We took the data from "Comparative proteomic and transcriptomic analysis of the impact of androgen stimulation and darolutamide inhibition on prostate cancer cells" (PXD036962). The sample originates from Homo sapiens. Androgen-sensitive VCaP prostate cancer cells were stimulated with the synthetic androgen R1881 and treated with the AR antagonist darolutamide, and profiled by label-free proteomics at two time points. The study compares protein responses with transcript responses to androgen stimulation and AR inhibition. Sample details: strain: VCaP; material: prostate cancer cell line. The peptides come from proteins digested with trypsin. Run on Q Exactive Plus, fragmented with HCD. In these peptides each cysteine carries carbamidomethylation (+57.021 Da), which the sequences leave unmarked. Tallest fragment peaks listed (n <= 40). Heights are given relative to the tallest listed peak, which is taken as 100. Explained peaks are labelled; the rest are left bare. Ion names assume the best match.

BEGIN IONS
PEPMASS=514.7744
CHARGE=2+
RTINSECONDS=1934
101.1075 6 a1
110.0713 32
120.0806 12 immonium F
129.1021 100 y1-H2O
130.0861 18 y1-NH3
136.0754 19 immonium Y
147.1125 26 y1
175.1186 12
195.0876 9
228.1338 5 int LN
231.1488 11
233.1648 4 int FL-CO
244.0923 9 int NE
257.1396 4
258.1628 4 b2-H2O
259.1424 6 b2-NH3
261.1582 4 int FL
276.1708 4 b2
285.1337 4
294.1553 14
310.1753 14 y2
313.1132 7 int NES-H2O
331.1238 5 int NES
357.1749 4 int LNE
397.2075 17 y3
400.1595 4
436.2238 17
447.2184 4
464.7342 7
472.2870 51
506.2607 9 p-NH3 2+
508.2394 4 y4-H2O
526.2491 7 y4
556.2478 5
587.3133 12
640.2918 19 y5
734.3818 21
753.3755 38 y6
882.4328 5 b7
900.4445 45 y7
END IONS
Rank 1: KFLNESYK
Posterior probability: 99%
Modifications: none | Formula: C48H73N11O14 | Calculated monoisotopic mass: 1027.5338 Da | Precursor mass error: +0.4 ppm | Explained intensity: 65% | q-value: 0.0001 | Observed mass: 1027.534 Da | Residues the ladder does not order: none